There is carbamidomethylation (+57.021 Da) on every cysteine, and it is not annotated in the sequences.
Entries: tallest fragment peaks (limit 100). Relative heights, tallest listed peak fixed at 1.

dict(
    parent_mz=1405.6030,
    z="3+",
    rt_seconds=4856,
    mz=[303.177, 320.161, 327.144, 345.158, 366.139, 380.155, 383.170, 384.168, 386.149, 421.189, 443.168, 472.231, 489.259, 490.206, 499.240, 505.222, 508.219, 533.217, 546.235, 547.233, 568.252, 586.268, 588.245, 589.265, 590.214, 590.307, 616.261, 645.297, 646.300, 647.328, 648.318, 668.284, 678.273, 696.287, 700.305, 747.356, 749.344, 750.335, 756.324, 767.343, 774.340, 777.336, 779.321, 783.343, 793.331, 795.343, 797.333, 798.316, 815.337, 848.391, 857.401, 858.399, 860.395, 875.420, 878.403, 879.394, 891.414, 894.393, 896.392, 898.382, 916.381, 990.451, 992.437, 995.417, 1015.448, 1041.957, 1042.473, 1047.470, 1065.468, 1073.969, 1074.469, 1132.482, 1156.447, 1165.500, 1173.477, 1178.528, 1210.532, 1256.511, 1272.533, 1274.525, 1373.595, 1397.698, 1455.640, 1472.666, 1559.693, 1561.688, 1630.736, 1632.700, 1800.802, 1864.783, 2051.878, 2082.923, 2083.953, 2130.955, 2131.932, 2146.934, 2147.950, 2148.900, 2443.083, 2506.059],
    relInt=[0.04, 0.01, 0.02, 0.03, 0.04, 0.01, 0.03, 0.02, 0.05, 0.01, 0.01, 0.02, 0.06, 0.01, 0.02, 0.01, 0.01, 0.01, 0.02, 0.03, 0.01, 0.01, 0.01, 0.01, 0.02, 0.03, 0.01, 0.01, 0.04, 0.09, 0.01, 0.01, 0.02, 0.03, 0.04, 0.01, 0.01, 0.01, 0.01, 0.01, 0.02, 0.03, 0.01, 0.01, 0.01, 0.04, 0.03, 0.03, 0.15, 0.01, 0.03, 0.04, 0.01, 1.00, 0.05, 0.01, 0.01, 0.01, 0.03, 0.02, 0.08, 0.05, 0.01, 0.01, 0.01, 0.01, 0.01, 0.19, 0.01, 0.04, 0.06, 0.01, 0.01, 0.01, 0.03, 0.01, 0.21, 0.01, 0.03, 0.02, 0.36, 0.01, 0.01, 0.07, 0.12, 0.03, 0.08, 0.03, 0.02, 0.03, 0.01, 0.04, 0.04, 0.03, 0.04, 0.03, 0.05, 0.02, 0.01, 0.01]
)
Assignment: GMSWAYVTPQCLSNDPTCPGGASM(+15.99)ASVYYGDPMGTWQR
Conf.: very likely
Other possibilities: none close
Modifications: oxidation on M24; Chemical formula: C181H264N48O59S5; Theoretical neutral mass: 4213.7737 Da; Precursor mass error: +3.2 ppm; Matched intensity: 70%; Taxon: Dreissena polymorpha; Order not shown by the fragments: G1-A5, P9-C18, P19-A22, S23-M24, P32-M33, Q37-R38
Fragment annotation: 303.177 is y2, 327.144 is internal SWA-H2O, 345.158 is internal SWA, 386.149 is internal PQC, 421.189 is internal WAY, 472.231 is y3-NH3, 489.259 is y3, 505.222 is a5, 508.219 is internal SWAY, 533.217 is b5, 586.268 is internal PQCLS, 590.307 is y4, 647.328 is y5, 668.284 is a6, 678.273 is b6-H2O, 696.287 is b6, 700.305 is internal PQCLSN, 777.336 is b7-H2O, 795.343 is b7, 857.401 is y7-H2O, 858.399 is y7-NH3, 875.420 is y7, 896.392 is b8, 990.451 is y8, 1047.470 is y9, 1065.468 is y20-NH3++, 1073.969 is y20++, 1074.469 is y20++ isotope, 1210.532 is y10, 1373.595 is y11, 1455.640 is y12-NH3, 1472.666 is y12, 1559.693 is y13, 1630.736 is y14, 1800.802 is y16-CH4SO, 1864.783 is y16, 2082.923 is y20-CH4SO, 2146.934 is y20, 2147.950 is y20 isotope, 2148.900 is b19-NH3

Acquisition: Source organism: Dreissena polymorpha. The peptides come from proteins digested with trypsin. Spectrometer: Q Exactive HF.